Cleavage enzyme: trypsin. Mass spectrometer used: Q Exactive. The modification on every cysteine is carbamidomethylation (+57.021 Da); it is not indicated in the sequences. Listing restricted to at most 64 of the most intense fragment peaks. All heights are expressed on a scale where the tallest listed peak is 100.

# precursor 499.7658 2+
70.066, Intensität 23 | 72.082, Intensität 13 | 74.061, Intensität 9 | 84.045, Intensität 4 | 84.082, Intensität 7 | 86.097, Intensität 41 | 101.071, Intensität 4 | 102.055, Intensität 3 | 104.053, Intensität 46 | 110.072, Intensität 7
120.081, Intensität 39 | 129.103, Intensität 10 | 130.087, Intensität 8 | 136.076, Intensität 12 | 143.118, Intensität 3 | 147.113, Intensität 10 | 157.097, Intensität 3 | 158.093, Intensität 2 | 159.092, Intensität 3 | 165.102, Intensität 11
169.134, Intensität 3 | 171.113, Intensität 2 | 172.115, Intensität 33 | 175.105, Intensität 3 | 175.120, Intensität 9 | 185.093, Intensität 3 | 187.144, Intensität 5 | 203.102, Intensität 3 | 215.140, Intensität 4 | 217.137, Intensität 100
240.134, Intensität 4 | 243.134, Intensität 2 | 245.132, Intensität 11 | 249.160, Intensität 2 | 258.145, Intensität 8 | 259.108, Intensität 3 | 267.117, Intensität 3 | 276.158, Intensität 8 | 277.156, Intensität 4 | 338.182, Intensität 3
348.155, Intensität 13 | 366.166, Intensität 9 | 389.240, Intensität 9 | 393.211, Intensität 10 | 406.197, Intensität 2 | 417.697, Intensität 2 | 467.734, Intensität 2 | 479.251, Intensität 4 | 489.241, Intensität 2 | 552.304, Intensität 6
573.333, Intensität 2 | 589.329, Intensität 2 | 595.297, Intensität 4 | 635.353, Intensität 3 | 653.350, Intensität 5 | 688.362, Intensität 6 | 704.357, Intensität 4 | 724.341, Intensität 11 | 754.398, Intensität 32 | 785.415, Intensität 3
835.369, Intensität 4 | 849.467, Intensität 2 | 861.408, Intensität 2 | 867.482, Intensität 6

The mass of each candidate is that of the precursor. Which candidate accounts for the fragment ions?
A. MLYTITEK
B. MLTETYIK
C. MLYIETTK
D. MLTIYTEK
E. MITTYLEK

Option E.

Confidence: 99%
Ion assignments:
| m/z | ion |
|---|---|
| 74.061 | T immonium |
| 84.045 | E-H2O immonium |
| 84.082 | K-NH3 immonium |
| 86.097 | L/I immonium |
| 102.055 | E immonium |
| 104.053 | M immonium |
| 129.103 | y1-H2O |
| 130.087 | y1-NH3 |
| 136.076 | Y immonium |
| 147.113 | y1 |
| 185.093 | internal-TT-H2O |
| 187.144 | internal-IT-CO |
| 203.102 | internal-TT |
| 215.140 | internal-IT |
| 217.137 | a2 |
| 243.134 | internal-LE |
| 245.132 | b2 |
| 249.160 | internal-YL-CO |
| 258.145 | y2-H2O |
| 276.158 | y2 |
| 277.156 | internal-YL |
| 348.155 | internal-TTY-H2O |
| 366.166 | internal-TTY |
| 389.240 | y3 |
| 406.197 | internal-YLE |
| 479.251 | internal-ITTY |
| 552.304 | y4 |
| 653.350 | y5 |
| 754.398 | y6 |
| 849.467 | y7-H2O |
| 867.482 | y7 |